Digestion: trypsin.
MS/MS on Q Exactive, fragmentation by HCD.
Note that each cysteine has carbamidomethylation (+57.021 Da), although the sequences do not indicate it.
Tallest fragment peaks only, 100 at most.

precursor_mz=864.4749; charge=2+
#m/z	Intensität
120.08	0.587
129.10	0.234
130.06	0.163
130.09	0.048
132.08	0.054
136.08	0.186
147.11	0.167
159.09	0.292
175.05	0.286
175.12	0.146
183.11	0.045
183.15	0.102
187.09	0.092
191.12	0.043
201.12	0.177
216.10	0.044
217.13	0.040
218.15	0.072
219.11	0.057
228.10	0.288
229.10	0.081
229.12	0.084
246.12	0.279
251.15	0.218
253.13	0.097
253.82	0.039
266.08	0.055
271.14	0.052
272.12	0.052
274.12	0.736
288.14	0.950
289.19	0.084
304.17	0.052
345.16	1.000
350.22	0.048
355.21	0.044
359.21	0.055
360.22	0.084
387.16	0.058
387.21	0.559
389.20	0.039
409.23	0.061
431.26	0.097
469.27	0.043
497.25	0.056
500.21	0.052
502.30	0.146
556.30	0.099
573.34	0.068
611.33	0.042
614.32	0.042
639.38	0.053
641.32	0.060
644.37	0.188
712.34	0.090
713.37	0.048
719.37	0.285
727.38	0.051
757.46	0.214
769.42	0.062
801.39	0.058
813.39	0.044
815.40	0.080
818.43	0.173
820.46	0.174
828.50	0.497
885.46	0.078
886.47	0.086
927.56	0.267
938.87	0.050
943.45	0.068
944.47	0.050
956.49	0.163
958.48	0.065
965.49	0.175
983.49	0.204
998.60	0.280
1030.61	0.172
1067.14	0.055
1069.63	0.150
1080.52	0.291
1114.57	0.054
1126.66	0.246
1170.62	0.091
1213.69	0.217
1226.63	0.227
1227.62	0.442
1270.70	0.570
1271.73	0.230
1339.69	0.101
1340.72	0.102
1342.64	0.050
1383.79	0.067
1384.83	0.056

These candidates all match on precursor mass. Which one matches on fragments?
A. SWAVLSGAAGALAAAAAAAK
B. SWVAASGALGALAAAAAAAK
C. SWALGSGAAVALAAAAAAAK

Select C (SWALGSGAAVALAAAAAAAK).

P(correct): 0.99
Fragment ions: y1-H2O at 129.10 | y1-NH3 at 130.09 | y1 at 147.11 | imm(W) at 159.09 | y2-NH3 at 201.12 | SGA internal at 216.10 | y2 at 218.15 | a2 at 246.12 | b2 at 274.12 | y3 at 289.19 | b3 at 345.16 | y4 at 360.22 | y5 at 431.26 | b5-H2O at 497.25 | y6 at 502.30 | y7 at 573.34 | y8 at 644.37 | b8-H2O at 712.34 | y9 at 757.46 | b9 at 801.39 | y10 at 828.50 | y11 at 927.56 | y12 at 998.60 | y13 at 1069.63 | y14 at 1126.66 | y15 at 1213.69 | y16 at 1270.70 | y17 at 1383.79